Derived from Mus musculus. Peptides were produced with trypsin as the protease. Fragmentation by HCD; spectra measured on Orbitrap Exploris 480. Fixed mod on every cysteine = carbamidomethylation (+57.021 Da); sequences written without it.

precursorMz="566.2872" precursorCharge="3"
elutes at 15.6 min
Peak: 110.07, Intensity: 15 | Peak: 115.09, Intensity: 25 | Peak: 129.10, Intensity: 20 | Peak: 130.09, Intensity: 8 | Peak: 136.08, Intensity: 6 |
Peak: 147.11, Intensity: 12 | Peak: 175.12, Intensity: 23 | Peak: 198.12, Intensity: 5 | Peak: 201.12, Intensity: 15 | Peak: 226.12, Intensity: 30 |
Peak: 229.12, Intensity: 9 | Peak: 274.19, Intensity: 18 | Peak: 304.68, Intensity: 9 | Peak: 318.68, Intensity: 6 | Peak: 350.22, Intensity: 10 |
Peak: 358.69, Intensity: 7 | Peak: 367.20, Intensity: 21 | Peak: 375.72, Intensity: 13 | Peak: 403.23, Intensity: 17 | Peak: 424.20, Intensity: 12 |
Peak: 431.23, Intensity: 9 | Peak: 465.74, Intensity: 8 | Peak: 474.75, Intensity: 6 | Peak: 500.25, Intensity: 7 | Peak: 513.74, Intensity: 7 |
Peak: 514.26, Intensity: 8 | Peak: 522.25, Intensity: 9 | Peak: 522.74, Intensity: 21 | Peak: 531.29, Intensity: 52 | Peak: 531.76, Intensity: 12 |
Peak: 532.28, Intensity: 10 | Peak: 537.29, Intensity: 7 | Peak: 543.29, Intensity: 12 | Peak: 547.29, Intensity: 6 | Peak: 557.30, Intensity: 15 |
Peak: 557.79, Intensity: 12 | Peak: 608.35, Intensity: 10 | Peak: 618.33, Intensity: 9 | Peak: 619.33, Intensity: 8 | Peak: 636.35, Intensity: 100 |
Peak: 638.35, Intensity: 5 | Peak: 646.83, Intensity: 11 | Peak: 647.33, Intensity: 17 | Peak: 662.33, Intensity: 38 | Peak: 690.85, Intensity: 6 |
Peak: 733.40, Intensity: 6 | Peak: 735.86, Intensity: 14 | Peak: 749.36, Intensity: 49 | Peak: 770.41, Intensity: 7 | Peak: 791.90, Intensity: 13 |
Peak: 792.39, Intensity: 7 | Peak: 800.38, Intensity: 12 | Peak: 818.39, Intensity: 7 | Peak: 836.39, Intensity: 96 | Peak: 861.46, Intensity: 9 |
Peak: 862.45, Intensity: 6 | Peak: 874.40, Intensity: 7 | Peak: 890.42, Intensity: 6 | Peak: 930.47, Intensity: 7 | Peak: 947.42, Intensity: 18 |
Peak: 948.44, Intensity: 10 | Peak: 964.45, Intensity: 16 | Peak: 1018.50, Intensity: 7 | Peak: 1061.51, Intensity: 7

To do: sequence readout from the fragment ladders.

Precursor m/z 566.2872 at 3+ works out to 1695.840 Da neutral mass.

The y ions, taken from the C-terminus, build up from water plus a proton (19.018):
y1 175.12: +156.10 = R
y2 274.19: +99.07 = V
y3 403.23: +129.04 = E
y4 531.29: +128.06 = Q
y5 662.33: +131.04 = M
y6 749.36: +87.03 = S
y7 836.39: +87.03 = S
y8 964.45: +128.06 = Q
y9 1061.51: +97.06 = P
From the last y ion up to MH+: 635.34 = an open gap

b series, reading in from the N-terminus, initial value a proton (1.007):
b ion 350.22: +349.21 = an open gap
b ion 636.35: +286.13 = an open gap
b ion 733.40: +97.05 = P
b ion 861.46: +128.06 = Q

Sequence with mass gaps: <gap 349.21><gap 286.13>PQSSMQEVR.

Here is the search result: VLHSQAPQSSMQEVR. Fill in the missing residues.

- VLH: calculated 349.211, observed 349.21
- SQA: calculated 286.128, observed 286.13
Whole peptide: calculated 1695.836 Da, measured 1695.840.

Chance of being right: 99%
Peak annotations:
y1: 175.12
y2: 274.19
y3: 403.23
y4: 531.29
y5: 662.33
y6: 749.36
y7: 836.39
y8: 964.45
y9: 1061.51
b3: 350.22
b6: 636.35
b6²⁺: 318.68
b7: 733.40
b7²⁺: 367.20
b8: 861.46
b8²⁺: 431.23
b9²⁺: 474.75
y8-NH3: 947.42
y9-H2O²⁺: 522.25
y9-NH3²⁺: 522.74
b6-H2O: 618.33
b6-NH3: 619.33
b7-NH3²⁺: 358.69
b9-H2O²⁺: 465.74
b10-NH3: 1018.50
a6: 608.35
int. PQ-CO: 198.12
int. EV-CO: 201.12
int. PQ: 226.12
int. EV: 229.12
int. HSQA: 424.20
immonium H: 110.07